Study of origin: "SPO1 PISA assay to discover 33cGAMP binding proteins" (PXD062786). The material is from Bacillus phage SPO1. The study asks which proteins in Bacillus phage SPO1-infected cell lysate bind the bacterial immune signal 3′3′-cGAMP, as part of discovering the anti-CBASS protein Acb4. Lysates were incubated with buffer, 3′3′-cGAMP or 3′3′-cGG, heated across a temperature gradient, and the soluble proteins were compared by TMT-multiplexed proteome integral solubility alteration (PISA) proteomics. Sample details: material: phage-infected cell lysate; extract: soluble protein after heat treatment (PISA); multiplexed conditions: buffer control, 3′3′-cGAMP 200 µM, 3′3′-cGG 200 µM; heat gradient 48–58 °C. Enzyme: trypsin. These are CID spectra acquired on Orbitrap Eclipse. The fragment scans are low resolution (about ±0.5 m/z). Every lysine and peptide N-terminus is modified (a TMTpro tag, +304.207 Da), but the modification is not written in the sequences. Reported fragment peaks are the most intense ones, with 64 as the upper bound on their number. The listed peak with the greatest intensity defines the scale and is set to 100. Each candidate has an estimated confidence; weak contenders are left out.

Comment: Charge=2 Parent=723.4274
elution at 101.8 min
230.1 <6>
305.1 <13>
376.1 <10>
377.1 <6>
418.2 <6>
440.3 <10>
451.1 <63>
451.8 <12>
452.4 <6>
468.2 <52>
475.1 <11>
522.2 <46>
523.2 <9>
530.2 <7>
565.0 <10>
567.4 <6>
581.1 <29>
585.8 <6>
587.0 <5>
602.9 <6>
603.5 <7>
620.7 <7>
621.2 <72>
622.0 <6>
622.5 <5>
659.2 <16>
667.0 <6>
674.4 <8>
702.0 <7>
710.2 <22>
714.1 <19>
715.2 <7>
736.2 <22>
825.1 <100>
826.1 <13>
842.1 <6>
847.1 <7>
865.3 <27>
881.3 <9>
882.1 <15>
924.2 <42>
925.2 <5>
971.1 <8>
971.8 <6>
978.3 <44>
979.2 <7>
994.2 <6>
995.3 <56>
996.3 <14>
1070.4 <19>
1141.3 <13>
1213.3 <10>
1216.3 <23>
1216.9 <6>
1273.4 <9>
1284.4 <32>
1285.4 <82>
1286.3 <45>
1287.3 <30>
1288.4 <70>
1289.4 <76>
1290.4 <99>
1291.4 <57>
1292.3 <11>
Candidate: YLEDVAK
Conf.: 99%
Lower-ranked matches: none
Theoretical neutral mass: 1444.8423 Da | Error: -1.4 ppm | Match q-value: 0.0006 | From protein: Gp1.9 (1.9, B6V2Y9) | Protein positions: 40-46 | Species: Bacillus phage | Measured neutral mass: 1444.840 Da | Order taken from the database: none
Peaks accounted for:
451.1  y1+
468.2  b1+
522.2  y2+
523.2  y2+ M+1
581.1  b2+
621.2  y3+
622.0  y3+ M+1
710.2  b3+
714.1  precursor-H2O++
736.2  y4+
825.1  b4+
826.1  b4+ M+1
865.3  y5+
924.2  b5+
925.2  b5+ M+1
978.3  y6+
979.2  y6+ M+1
995.3  b6+
996.3  b6+ M+1